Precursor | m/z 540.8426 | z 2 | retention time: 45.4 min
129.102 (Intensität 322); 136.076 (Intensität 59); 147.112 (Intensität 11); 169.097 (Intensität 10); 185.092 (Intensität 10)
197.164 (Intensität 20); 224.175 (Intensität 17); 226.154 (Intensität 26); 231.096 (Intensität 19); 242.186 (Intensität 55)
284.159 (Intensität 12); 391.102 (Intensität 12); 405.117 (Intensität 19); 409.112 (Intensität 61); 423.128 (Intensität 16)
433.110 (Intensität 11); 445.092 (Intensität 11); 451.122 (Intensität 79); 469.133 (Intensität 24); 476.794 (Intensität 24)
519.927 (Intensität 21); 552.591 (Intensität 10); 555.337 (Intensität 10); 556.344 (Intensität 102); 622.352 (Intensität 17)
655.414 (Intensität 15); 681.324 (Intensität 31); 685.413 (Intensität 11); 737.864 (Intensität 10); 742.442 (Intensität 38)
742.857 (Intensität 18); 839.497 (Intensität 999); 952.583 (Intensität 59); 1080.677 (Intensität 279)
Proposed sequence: KLPSVPQIAK - high, 99%
Mods: none | Elemental formula: C50H89N13O13 | Monoisotopic mass: 1079.6703 Da | Precursor error: +0.3 ppm | Protein: Rap1 GTPase-activating protein 2 (RAP1GAP2, Q684P5) | Residues: 216-225 | Species: Homo sapiens | Order not fixed by the main ion series: P6-A9
Labelled peaks: 129.102 (y1-H2O), 147.112 (y1), 185.092 (PS internal), 224.175 (b2-H2O), 242.186 (b2), 284.159 (PSV internal), 476.794 (y9(2+)), 556.344 (y5), 622.352 (PSVPQI internal), 655.414 (y6), 742.442 (y7), 839.497 (y8), 952.583 (y9), 1080.677 (precursor)

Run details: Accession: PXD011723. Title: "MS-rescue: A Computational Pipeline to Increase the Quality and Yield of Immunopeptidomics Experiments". Taxon: Homo sapiens. The analysis was done without digesting the sample with a protease. Tandem mass spectra were obtained on Orbitrap Fusion Lumos.